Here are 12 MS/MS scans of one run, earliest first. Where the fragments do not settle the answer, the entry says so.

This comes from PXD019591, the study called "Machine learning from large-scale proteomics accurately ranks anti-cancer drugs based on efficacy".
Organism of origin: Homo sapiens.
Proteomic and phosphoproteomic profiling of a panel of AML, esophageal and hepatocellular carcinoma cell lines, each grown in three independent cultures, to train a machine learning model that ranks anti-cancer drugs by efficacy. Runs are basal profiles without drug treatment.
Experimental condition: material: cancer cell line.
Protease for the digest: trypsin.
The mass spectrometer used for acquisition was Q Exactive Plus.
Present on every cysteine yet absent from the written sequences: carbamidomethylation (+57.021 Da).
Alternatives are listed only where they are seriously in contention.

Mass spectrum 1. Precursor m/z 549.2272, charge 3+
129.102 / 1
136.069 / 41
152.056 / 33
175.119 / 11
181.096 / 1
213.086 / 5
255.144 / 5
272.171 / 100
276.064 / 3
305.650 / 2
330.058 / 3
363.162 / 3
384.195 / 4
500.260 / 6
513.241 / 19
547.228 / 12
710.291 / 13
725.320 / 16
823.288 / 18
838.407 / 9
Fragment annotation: {"y(1)": 175.119, "y(2)": 272.171, "y(4)": 547.228, "y(5)": 710.291, "y(2)-NH3": 255.144, "b(4)-H3PO4": 384.195, "b(5)-H3PO4": 513.241, "b(6)-H3PO4^2": 305.650, "b(7)-H3PO4": 725.320, "b(7)-H3PO4^2": 363.162, "b(8)-H3PO4": 838.407, "int PD": 213.086, "int CD": 276.064}
Candidate peptides:
- ASRS(ph)EPDLYCDPR: leaning, 65%
- AS(ph)RSEPDLYCDPR: doubtful, 30%
From protein: Plakophilin-1 (PKP1, Q13835)
Observed mass: 1644.660 Da

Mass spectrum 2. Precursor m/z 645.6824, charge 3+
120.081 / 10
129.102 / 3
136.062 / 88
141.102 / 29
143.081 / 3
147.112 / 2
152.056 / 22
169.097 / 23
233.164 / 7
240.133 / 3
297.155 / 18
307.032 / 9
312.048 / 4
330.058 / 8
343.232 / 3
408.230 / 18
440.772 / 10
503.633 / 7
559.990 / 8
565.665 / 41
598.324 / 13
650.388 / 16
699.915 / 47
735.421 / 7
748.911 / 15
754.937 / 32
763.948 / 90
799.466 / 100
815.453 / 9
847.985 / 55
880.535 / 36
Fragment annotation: {"y(1)": 147.112, "y(3)": 343.232, "y(8)": 880.535, "y(8)^2": 440.772, "y(13)^2": 748.911, "y(16)^3": 598.324, "b(2)": 143.081, "b(3)": 240.133, "y(1)-H2O": 129.102, "y(12)-H3PO4^2": 650.388, "y(13)-H3PO4^2": 699.915, "y(14)-H3PO4^2": 763.948, "y(15)-H3PO4^2": 799.466, "y(16)-H3PO4^2": 847.985, "int AP-CO": 141.102, "int AP": 169.097, "int PAQ": 297.155}
Candidate peptides:
- AAPAQVRPPS(ph)PGNIRPVK: fairly confident, 90%
Mods: phosphorylation on S10
From protein: Ensconsin (MAP7, Q14244)
Observed mass: 1934.025 Da

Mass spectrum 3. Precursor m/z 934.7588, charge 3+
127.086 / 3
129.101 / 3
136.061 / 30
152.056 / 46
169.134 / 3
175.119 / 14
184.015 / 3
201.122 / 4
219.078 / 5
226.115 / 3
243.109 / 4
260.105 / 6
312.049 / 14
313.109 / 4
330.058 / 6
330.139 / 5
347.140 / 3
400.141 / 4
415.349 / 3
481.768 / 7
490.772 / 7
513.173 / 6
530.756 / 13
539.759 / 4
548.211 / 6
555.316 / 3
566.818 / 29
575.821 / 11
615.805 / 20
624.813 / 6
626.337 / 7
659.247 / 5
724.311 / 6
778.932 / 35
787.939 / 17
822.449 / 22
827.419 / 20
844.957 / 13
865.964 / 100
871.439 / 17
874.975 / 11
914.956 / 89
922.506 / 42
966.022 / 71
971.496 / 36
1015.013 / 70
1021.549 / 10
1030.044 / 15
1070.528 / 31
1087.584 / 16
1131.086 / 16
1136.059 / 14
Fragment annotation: {"y(1)": 175.119, "y(5)": 724.311, "y(8)^2": 539.759, "y(10)^2": 624.813, "b(3)": 260.105, "b(4)": 347.140, "b(6)": 548.211, "y(5)-H3PO4": 626.337, "y(8)-H3PO4^2": 490.772, "y(8)-H2O^2": 530.756, "y(10)-H3PO4^2": 575.821, "y(10)-H2O^2": 615.805, "y(14)-H3PO4^2": 787.939, "y(15)-H3PO4^2": 871.439, "y(16)-H3PO4^2": 914.956, "y(17)-H3PO4^2": 971.496, "y(18)-H3PO4^2": 1015.013, "y(20)-H3PO4^2": 1136.059, "b(7)-NH3": 659.247, "int SNQ": 330.139}
Candidate peptides:
- AGMSSNQSISS(ph)PVLDAVPRTPS(ph)RER: leaning, 70%
- AGMSSNQSISS(ph)PVLDAVPRT(ph)PSRER: doubtful, 25%
From protein: Serine/arginine repetitive matrix protein 2 (SRRM2, Q9UQ35)
Observed mass: 2801.255 Da

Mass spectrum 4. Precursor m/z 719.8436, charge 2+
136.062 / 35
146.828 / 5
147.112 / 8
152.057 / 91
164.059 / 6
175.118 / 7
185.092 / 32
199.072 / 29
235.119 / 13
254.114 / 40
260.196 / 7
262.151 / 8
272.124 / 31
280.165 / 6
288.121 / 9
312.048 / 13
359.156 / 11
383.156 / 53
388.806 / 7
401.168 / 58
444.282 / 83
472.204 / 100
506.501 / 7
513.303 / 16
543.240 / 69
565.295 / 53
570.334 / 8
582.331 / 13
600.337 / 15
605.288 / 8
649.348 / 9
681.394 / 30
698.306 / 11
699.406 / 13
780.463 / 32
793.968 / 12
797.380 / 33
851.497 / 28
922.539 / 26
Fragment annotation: {"y(1)": 147.112, "y(2)": 260.196, "y(4)": 444.282, "y(6)": 698.306, "y(7)": 797.380, "b(2)": 185.092, "b(3)": 272.124, "b(4)": 401.168, "b(5)": 472.204, "b(6)": 543.240, "y(5)-H3PO4": 513.303, "y(6)-H3PO4": 600.337, "y(7)-H3PO4": 699.406, "b(3)-H2O": 254.114, "b(4)-H2O": 383.156, "int ASE": 288.121, "int ASEA": 359.156}
Candidate peptides:
- (ac)-AASEAAVVSS(ph)PSLK: fairly confident, 95%
Mods: acetylation on the N-terminus and phosphorylation on S10
From protein: Pseudouridylate synthase TRUB1 (TRUB1, Q8WWH5)
Observed mass: 1437.673 Da

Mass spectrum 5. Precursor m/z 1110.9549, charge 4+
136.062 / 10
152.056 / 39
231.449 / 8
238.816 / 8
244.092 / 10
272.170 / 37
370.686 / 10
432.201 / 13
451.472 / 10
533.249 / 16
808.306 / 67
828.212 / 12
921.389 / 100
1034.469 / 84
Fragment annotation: {"y(2)": 272.170, "y(3)": 432.201, "y(4)": 533.249, "y(6)": 808.306, "y(7)": 921.389, "y(8)": 1034.469, "int QD": 244.092}
Candidate peptides:
- KGEEEVT(ph)AVDGYETDHQDYCEVCQQGGEIILCDTCPR: doubtful, 25%
- KGEEEVTAVDGYET(ph)DHQDYCEVCQQGGEIILCDTCPR: doubtful, 15%
- KGEEEVTAVDGY(ph)ETDHQDYCEVCQQGGEIILCDTCPR: doubtful, 10%
- KGEEEVTAVDGYETDHQDY(ph)CEVCQQGGEIILCDTCPR: doubtful, 10%
- another sequence or form: tentative, 40%
Observed mass: 4439.790 Da

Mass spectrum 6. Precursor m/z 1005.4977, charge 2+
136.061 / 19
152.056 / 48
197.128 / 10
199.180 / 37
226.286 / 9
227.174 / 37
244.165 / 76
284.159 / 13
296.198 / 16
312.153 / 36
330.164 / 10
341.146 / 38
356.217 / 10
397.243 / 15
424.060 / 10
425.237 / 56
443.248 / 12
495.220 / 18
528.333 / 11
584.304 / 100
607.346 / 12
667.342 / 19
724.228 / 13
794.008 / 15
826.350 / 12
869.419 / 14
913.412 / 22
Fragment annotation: {"y(2)": 244.165, "y(5)": 584.304, "b(2)": 227.174, "b(3)": 356.217, "b(4)": 443.248, "y(6)-H3PO4": 667.342, "y(8)-H3PO4": 869.419, "b(4)-H2O": 425.237, "a(2)": 199.180, "int LES-H2O": 312.153, "int LES": 330.164, "int PQD": 341.146}
Candidate peptides:
- ILESITVSSLMAT(ph)PQDPK: fairly confident, 90%
Mods: phosphorylation on T13
From protein: Inner centromere protein (INCENP, Q9NQS7)
Observed mass: 2008.981 Da

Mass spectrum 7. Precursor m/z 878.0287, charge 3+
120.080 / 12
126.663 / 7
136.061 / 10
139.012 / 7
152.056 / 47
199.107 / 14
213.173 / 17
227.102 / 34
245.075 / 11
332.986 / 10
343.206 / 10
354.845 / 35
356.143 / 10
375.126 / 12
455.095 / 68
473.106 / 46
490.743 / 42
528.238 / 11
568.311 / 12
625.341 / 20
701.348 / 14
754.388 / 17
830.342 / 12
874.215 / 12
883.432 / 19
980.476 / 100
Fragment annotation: {"y(3)": 343.206, "y(6)": 568.311, "y(7)": 625.341, "y(8)": 754.388, "y(9)": 883.432, "y(10)": 980.476, "y(10)^2": 490.743, "int PEE": 356.143, "immonium F": 120.080}
Candidate peptides:
- LFPEFDDSDY(ph)DEVPEEGPGAPAR: tentative, 60%
- LFPEFDDS(ph)DYDEVPEEGPGAPAR: doubtful, 30%
From protein: Arf-GAP with Rho-GAP domain, ANK repeat and PH domain-containing protein 1 (ARAP1, Q96P48)
Observed mass: 2631.064 Da

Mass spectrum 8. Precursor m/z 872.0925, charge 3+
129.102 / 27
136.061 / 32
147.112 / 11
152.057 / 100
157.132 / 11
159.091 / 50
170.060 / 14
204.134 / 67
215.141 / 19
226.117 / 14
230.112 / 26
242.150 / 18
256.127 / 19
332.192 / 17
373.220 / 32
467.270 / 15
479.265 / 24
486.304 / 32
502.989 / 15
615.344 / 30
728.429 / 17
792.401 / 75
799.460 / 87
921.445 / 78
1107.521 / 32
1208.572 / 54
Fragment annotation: {"y(1)": 147.112, "y(2)": 204.134, "y(3)": 332.192, "y(4)": 479.265, "y(7)": 792.401, "y(8)": 921.445, "y(9)": 1107.521, "y(10)": 1208.572, "b(2)": 230.112, "y(1)-H2O": 129.102, "int LT": 215.141, "int QL": 242.150, "immonium W": 159.091}
Candidate peptides:
- TQLGAIYIDASCLTWEGQQFQGK: fairly confident, 90%
Mods: only the fixed ones
From protein: Nuclear transport factor 2 (NUTF2, P61970)
Observed mass: 2613.256 Da

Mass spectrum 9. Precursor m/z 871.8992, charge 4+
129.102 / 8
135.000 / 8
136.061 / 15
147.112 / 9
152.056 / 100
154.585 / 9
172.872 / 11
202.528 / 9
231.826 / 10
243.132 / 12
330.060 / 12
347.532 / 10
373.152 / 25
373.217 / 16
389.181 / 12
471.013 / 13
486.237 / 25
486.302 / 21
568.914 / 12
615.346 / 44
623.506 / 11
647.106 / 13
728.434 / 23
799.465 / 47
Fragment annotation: {"y(3)": 373.217, "y(4)": 486.302, "y(5)": 615.346, "y(6)": 728.434, "y(7)": 799.465}
Candidate peptides:
- S(ph)HDDGNIDLESDSFLKFDSEPSAVALELPTR: doubtful, 25%
- SHDDGNIDLESDSFLKFDSEPS(ph)AVALELPTR: doubtful, 10%
- SHDDGNIDLESDSFLKFDS(ph)EPSAVALELPTR: doubtful, 10%
- SHDDGNIDLES(ph)DSFLKFDSEPSAVALELPTR: doubtful, 5%
- another sequence or form: tentative, 50%
Observed mass: 3483.568 Da

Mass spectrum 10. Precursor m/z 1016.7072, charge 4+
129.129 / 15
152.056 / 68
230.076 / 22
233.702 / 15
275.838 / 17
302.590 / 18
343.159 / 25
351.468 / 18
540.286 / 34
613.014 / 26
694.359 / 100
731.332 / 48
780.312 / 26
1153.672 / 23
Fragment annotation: {"y(6)": 540.286, "y(8)": 694.359, "y(17)^2": 780.312, "b(2)": 230.076, "b(3)": 343.159, "y(17)-H3PO4^2": 731.332}
Candidate peptides:
- NDINEAVALLTNERPGLDYGGYEPMDSGGGPS(ph)PGPGGGPR: tentative, 50%
- NDINEAVALLTNERPGLDYGGYEPMDS(ph)GGGPSPGPGGGPR: doubtful, 10%
- another sequence or form: tentative, 40%
Observed mass: 4062.800 Da

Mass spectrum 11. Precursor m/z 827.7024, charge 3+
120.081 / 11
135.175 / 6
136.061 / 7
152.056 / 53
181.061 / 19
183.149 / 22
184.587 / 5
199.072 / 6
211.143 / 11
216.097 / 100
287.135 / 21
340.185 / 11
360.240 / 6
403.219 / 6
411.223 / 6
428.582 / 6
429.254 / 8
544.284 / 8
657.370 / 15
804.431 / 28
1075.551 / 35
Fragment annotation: {"y(3)": 360.240, "b(2)": 216.097, "b(3)": 287.135, "y(4)-H3PO4": 429.254, "y(5)-H3PO4": 544.284, "y(6)-H3PO4": 657.370, "y(7)-H3PO4": 804.431, "y(10)-H3PO4": 1075.551, "b(2)-NH3": 199.072, "int PL-CO": 183.149, "int PL": 211.143, "int PLE": 340.185, "int APLE": 411.223, "immonium F": 120.081}
Candidate peptides:
- SQAPLES(ph)SLDSLGDVFLDS(ph)GRK: doubtful, 35%
- SQAPLESS(ph)LDSLGDVFLDS(ph)GRK: doubtful, 30%
- SQAPLESSLDS(ph)LGDVFLDS(ph)GRK: doubtful, 20%
From protein: Nuclear mitotic apparatus protein 1 (NUMA1, Q14980)
Observed mass: 2480.085 Da

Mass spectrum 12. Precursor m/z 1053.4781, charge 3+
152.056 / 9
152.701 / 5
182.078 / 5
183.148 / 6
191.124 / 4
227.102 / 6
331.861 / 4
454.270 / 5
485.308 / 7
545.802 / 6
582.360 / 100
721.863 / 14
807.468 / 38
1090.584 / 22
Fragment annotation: {"y(4)": 485.308, "y(5)": 582.360, "y(7)": 807.468, "y(10)": 1090.584, "y(10)^2": 545.802, "y(14)-H3PO4^2": 721.863, "int PE": 227.102}
Candidate peptides:
- LSLTS(ph)DPEEGDPLALGPES(ph)PGEPQPPQLK: doubtful, 25%
- LS(ph)LTSDPEEGDPLALGPES(ph)PGEPQPPQLK: doubtful, 20%
- LSLT(ph)SDPEEGDPLALGPES(ph)PGEPQPPQLK: doubtful, 10%
- another sequence or form: tentative, 45%
Observed mass: 3157.412 Da